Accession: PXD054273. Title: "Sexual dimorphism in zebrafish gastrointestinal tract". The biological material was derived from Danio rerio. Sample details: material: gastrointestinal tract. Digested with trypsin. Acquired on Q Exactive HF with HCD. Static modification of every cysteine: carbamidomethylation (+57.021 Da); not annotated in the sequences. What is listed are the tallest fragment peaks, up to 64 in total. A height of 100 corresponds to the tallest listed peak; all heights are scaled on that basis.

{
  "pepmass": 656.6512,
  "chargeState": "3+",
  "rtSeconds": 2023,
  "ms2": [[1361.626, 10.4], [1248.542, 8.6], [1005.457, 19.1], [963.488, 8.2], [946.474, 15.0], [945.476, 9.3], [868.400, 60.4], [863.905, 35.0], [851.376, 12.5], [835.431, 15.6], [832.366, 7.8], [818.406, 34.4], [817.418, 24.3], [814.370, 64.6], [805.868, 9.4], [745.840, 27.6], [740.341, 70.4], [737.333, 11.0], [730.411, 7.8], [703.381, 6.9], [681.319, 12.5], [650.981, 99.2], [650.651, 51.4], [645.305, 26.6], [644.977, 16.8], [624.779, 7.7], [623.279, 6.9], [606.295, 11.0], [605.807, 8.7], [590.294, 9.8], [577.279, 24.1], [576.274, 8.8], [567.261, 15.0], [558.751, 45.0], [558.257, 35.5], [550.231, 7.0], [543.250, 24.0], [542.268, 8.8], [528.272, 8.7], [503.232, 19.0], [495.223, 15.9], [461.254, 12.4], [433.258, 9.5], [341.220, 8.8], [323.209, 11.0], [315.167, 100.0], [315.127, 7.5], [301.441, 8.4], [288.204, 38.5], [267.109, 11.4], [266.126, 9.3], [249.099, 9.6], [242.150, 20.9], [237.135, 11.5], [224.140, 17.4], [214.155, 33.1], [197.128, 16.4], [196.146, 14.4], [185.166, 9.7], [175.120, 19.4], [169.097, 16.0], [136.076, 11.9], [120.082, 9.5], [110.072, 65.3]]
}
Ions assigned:
y1 +R	175.12
y2 +L	288.20
y4 +CE	577.28
y5 +Y	740.34
y6 +Q	868.40
y7 +H	1005.46
y7++	503.23
y8++ +Q	567.26
y9 +D	1248.54
y9++	624.78
y10 +L	1361.63
y10++	681.32
y11++ +E	745.84
y12++ +H	814.37
y12+++	543.25
y13++ +V	863.91
y13+++	576.27
b2 +QL	242.15
b3 +V	341.22
b7	835.43
b8 +Q	963.49
y6-NH3	851.38
y8-H2O++	558.26
y8-NH3++	558.75
y11-NH3++	737.33
b2-H2O	224.14
b3-H2O	323.21
b4-NH3	461.25
b5-NH3	590.29
b6-NH3	703.38
b7-H2O	817.42
b7-NH3	818.41
b8-H2O	945.48
b8-NH3	946.47
b9-NH3++	542.27
b10-H2O++	605.81
b10-NH3++	606.30
b13-NH3++	832.37
a2	214.16
p-H2O+++	650.65
p-NH3+++	650.98
int. VH	237.14
int. HE-H2O	249.10
int. QH	266.13
int. HE	267.11
int. HELD	495.22
immonium H	110.07
immonium Y	136.08
Proposed peptides:
* QLVHELDQHQYCELR (near certain)
Formula: C84H130N26O27S
Theoretical neutral mass: 1966.9319 Da
Precursor mass error: -0.1 ppm
Intensity explained: 80%
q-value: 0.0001
From protein: Proteasome activator complex subunit 1 (psme1, Q9PTH5)
Stretches of unproven order: Q1-L2, C12-E13